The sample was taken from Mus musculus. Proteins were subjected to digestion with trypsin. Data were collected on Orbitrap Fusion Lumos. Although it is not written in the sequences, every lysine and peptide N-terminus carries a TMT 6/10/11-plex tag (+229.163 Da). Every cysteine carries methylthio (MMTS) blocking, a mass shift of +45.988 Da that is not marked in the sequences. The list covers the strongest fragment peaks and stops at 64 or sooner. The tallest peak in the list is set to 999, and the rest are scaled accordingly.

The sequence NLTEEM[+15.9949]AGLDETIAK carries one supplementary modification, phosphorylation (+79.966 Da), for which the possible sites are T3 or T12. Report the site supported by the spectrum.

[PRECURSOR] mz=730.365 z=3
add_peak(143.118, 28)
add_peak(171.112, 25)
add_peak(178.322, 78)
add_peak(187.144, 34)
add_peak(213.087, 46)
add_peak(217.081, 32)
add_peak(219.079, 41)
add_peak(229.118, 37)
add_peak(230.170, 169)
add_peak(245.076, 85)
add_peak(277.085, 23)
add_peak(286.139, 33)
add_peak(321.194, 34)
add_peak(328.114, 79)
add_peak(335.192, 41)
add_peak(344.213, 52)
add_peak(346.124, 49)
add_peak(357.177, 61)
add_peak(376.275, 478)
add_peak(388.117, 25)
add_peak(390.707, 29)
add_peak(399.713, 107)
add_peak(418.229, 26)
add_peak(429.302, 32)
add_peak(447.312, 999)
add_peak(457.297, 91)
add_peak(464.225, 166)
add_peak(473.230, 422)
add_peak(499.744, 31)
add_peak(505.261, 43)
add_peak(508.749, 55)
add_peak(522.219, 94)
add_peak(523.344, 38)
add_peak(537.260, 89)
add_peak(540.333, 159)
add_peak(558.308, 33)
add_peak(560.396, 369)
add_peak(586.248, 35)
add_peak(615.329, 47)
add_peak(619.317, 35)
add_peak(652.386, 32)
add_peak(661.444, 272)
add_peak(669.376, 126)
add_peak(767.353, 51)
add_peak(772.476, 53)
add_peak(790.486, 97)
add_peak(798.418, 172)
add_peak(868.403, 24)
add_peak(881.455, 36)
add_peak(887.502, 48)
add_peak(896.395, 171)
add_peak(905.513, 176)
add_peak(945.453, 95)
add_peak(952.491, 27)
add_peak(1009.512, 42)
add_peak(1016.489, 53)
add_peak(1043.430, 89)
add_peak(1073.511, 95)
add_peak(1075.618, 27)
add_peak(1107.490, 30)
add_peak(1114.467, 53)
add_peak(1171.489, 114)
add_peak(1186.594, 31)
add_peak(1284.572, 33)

The fragment evidence, y4 at 661.444, b5 at 896.395 and y6 at 905.513, agrees with T3 but not with T12. The modified residue is T3: NLT[+79.9663]EEM[+15.9949]AGLDETIAK.

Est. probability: 99%
Fragment matches:
143.118  GL-CO internal
171.112  GL internal
217.081  DE-CO internal
219.079  M[+15.9949]A internal
229.118  LD internal
230.170  cleaved tag
245.076  DE internal
277.085  EM[+15.9949] internal
286.139  GLD internal
328.114  DET-H2O internal
344.213  b1
346.124  DET internal
357.177  AGLD internal
376.275  y1
429.302  a2
447.312  y2
457.297  b2
540.333  b3-H3PO4
560.396  y3
661.444  y4
669.376  b4-H3PO4
767.353  b4
772.476  y5-H2O
790.486  y5
798.418  b5-H3PO4
868.403  a5
887.502  y6-H2O
896.395  b5
905.513  y6
945.453  b6-H3PO4
1016.489  b7-H3PO4
1043.430  b6
1073.511  b8-H3PO4
1075.618  y8
1107.490  b8-CH4SO
1114.467  b7
1171.489  b8
1186.594  b9-H3PO4
1284.572  b9